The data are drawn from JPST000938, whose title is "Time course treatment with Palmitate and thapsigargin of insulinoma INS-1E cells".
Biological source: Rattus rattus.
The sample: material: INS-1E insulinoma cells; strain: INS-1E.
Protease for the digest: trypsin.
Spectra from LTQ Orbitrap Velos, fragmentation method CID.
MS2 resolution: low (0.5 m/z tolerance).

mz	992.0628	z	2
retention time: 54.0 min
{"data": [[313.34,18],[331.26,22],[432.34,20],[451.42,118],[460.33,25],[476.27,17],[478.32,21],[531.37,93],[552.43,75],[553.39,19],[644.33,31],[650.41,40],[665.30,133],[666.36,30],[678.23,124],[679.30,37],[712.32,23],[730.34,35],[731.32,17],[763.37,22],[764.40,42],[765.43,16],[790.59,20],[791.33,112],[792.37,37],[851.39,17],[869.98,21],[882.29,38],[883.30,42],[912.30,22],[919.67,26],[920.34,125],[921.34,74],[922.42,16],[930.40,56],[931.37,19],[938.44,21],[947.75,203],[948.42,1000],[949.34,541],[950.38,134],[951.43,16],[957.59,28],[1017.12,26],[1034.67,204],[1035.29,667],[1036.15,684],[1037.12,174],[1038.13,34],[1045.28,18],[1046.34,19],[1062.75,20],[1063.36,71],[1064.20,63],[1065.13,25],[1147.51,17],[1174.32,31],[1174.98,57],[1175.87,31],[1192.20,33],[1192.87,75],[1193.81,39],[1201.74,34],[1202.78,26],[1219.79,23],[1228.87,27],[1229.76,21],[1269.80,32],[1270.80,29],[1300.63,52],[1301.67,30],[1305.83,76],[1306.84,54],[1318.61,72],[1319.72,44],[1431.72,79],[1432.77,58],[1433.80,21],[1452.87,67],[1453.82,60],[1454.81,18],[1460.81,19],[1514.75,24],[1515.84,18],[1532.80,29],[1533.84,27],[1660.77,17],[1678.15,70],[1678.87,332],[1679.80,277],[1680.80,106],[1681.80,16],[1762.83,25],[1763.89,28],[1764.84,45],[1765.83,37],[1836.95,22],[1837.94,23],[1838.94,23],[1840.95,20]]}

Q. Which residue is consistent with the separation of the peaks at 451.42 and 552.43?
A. The observed gap, 101.01, agrees with the residue mass of threonine (T), 101.05.

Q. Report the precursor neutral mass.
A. M = (m/z − 1.00728) × 2 = 1982.111 Da.

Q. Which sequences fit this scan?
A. (itraq8)-PEFLEDPSVLTK(itraq8) (confident, 99%)

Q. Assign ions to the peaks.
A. 451.42 (y1); 531.37 (b2); 552.43 (y2); 553.39 (y2+i); 650.41 (a3); 665.30 (y3); 666.36 (y3+i); 678.23 (b3); 679.30 (b3+i); 763.37 (a4); 764.40 (y4); 765.43 (y4+i); 791.33 (b4); 792.37 (b4+i); 851.39 (y5); 920.34 (b5); 921.34 (b5+i); 930.40 (y6-H2O); 931.37 (y6-H2O+i); 948.42 (y6); 949.34 (y6+i); 1035.29 (b6); 1300.63 (b9-H2O); 1301.67 (b9-H2O+i); 1305.83 (y9); 1306.84 (y9+i); 1318.61 (b9); 1319.72 (b9+i); 1431.72 (b10); 1432.77 (b10+i); 1452.87 (y10); 1453.82 (y10+i); 1514.75 (b11-H2O); 1515.84 (b11-H2O+i); 1532.80 (b11); 1533.84 (b11+i)

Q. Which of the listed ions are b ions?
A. b2, b3, b4, b5, b6, b9, b10 and b11.

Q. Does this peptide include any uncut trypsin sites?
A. Count: 0.